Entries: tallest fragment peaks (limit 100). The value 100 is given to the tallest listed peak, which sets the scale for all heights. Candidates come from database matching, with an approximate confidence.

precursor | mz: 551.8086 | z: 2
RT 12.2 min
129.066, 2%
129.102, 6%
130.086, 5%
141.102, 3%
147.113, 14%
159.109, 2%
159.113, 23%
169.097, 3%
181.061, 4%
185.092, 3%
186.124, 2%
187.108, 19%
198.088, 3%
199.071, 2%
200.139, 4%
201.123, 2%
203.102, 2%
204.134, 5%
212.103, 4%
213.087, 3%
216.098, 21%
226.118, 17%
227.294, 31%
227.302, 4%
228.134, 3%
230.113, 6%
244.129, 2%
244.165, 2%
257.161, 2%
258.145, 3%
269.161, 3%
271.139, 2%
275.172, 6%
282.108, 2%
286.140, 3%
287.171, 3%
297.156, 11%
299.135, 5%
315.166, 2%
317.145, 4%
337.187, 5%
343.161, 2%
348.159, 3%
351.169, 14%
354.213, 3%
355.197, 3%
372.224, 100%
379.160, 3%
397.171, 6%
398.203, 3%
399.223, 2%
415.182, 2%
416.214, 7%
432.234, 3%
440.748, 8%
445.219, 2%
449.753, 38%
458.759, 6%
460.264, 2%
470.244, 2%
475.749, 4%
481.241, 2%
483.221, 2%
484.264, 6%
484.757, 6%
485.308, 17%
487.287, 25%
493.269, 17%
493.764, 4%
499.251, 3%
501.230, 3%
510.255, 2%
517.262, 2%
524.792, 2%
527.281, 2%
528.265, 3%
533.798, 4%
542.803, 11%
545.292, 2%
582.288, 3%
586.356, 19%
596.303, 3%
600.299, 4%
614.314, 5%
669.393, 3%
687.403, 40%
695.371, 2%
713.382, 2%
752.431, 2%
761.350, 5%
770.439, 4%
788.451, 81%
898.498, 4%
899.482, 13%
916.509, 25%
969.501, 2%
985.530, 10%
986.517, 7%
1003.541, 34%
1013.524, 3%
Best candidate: VSQTTTLPQK - firm
Mods: none | Calculated mass: 1101.6030 Da | Cleavages seen: 9 of 9 | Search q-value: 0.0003 | Protein match: Prostacyclin synthase (PTGIS, Q16647) | Residues: 324-333 | Species: Homo sapiens
Annotation:
y3 372.224
y7 788.451
y6 687.403
y8-H2O(2+) 449.753
y9 1003.541
y8 916.509
a2 159.113
int. SQ 216.098
y5 586.356
b2 187.108
y9-H2O(2+) 493.269
y4 485.308
int. PQ 226.118
y1 147.113
y8-NH3 899.482
b3-H2O 297.156
precursor-H2O(2+) 542.803
y9-H2O 985.530
b4 416.214
y9-NH3 986.517
y1-H2O 129.102
y8(2+) 458.759
y2 275.172
int. QT 230.113
int. SQT-H2O 299.135
y1-NH3 130.086
y9-NH3(2+) 493.764
y8-H2O 898.498
y7-H2O 770.439
int. QT-H2O 212.103
int. SQT 317.145
b6-H2O 600.299
int. TT-H2O 185.092
a3 287.171
y3-H2O 354.213
b2-H2O 169.097
b5-H2O 499.251
b4-H2O 398.203
y3-NH3 355.197
y6-H2O 669.393
y2-NH3 258.145
int. SQ-H2O 198.088
b5 517.262
b7-H2O 713.382
int. TT 203.102
b3 315.166
y2-H2O 257.161

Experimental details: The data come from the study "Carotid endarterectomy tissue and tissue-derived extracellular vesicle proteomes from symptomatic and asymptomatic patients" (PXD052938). Taxon: Homo sapiens. Digested with trypsin. Mass spectrometer: Orbitrap Exploris 480. Fragmentation method: HCD.